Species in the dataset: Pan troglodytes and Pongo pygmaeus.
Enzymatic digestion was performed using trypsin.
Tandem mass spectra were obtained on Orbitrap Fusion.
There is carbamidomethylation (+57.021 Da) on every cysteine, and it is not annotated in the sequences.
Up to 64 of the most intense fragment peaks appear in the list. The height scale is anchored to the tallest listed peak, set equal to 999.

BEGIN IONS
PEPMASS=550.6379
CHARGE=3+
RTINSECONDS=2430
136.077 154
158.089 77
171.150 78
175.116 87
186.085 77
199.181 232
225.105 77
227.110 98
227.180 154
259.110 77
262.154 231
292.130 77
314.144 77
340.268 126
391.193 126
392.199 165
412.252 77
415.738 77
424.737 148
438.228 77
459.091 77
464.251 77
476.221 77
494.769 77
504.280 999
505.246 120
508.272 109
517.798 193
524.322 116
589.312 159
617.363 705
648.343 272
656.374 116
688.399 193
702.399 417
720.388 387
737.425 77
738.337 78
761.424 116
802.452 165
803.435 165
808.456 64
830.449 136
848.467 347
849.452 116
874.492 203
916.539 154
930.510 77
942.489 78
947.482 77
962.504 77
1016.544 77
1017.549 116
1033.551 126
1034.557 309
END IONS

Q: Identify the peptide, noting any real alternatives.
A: EQVHLIQNAIIESR (0.99)

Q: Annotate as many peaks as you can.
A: y1 at 175.116, y2 at 262.154, y3 at 391.193, y4 at 504.280, y5 at 617.363, y6 at 688.399, y7 at 802.452, y8 at 930.510, b7 at 848.467, b7++ at 424.737, b8 at 962.504, b9 at 1033.551, b4-H2O at 476.221, b5-H2O at 589.312, b6-H2O at 702.399, b7-H2O at 830.449, b9-H2O++ at 508.272

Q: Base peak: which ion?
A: m/z 504.280 represents y4, namely the last 4 residues (IESR), charge 1+.

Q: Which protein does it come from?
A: IZUMO4 isoform 4 (IZUMO4, A0A6D2W966, Pan troglodytes), residues 112 to 125 (shared; other genes: 1).

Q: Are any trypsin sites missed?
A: It has none.